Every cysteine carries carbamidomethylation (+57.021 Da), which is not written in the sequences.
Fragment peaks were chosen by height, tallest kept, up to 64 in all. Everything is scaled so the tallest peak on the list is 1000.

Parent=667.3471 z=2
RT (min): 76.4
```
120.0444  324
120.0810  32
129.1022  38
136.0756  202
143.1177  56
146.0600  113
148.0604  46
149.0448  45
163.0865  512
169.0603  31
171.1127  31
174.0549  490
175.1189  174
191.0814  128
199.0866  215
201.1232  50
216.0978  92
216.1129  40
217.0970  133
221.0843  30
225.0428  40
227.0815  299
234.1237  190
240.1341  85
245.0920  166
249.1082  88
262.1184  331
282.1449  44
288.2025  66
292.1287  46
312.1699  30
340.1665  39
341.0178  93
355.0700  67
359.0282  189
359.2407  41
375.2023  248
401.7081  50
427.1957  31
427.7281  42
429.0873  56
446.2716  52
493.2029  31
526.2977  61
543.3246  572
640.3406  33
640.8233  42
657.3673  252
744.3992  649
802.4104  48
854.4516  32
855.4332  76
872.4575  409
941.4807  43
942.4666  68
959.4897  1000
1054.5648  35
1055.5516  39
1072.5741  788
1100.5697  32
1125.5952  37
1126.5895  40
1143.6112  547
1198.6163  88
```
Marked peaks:
mz,ion
175.1189,y1
288.2025,y2
359.2407,y3
446.2716,y4
543.3246,y5
657.3673,y6
744.3992,y7
872.4575,y8
959.4897,y9
1072.5741,y10
1143.6112,y11
262.1184,b2
375.2023,b3
526.2977,y5-NH3
640.3406,y6-NH3
854.4516,y8-H2O
855.4332,y8-NH3
427.7281,y8-H2O++
941.4807,y9-H2O
942.4666,y9-NH3
1054.5648,y10-H2O
1055.5516,y10-NH3
1125.5952,y11-H2O
1126.5895,y11-NH3
163.0865,a1
234.1237,a2
201.1232,int. LS
216.0978,int. SQ
427.1957,int. QSNP
Top candidate: W[+3.9949]ALSQSNPSALR [90%]
Modifications: oxidation to kynurenine on W1
Theoretical neutral mass: 1332.6786 Da
Error: +0.8 ppm
Intensity explained: 65%
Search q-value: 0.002
Protein match: Transitional endoplasmic reticulum ATPase (VCP, P55072)
Observed mass: 1332.680 Da

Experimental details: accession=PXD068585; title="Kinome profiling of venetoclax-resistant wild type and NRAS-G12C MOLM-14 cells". Species of origin: Homo sapiens. The sample: strain: MOLM-14; material: cells; genotype: NRAS G12C; extract: multiplexed kinase inhibitor bead enrichment. Protein cleavage by trypsin. The spectra come from Q Exactive HF, and fragmentation was by HCD.